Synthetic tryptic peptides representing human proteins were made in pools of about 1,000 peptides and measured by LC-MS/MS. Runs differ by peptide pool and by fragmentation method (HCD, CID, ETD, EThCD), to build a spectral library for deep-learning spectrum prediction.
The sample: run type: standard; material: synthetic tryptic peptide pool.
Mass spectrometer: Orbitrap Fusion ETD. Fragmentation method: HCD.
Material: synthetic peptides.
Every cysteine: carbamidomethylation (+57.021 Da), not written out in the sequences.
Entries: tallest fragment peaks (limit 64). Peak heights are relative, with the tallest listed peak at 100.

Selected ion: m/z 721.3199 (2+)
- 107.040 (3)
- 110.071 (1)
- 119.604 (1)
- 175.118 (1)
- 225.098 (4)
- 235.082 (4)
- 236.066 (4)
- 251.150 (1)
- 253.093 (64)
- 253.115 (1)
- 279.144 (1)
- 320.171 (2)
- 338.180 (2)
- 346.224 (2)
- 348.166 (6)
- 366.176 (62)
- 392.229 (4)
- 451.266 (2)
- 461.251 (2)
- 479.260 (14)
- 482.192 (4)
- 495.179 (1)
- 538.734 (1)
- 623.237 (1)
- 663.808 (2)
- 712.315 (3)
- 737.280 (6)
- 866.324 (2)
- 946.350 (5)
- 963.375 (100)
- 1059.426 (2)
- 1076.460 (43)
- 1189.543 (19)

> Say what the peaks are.
175.12 (y1 +R); 495.18 (y3 +CC); 623.24 (y4 +Q); 737.28 (y5 +N); 866.32 (y6 +E); 963.38 (y7 +P); 482.19 (y7++); 1076.46 (y8 +L); 538.73 (y8++); 1189.54 (y9 +I); 663.81 (y10++ +H); 253.09 (b2 +DH); 366.18 (b3 +I); 479.26 (b4 +L); 946.35 (y7-NH3); 1059.43 (y8-NH3); 235.08 (b2-H2O); 348.17 (b3-H2O); 461.25 (b4-H2O); 225.10 (a2); 338.18 (a3); 451.27 (a4); 712.32 (precursor-H2O++); 251.15 (internal-HI); 110.07 (imm(H))

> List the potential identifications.
DHILPENQCCR (99%)

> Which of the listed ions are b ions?
b2, b3 and b4.

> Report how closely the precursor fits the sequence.
The expected m/z is 721.3192, making the error +1.0 ppm.

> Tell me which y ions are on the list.
y1, y3, y4, y5, y6, y7, y8, y9 and y10.

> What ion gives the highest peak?
The signal at m/z 963.375 is annotated y7: the last 7 residues (PENQCCR), charge 1+.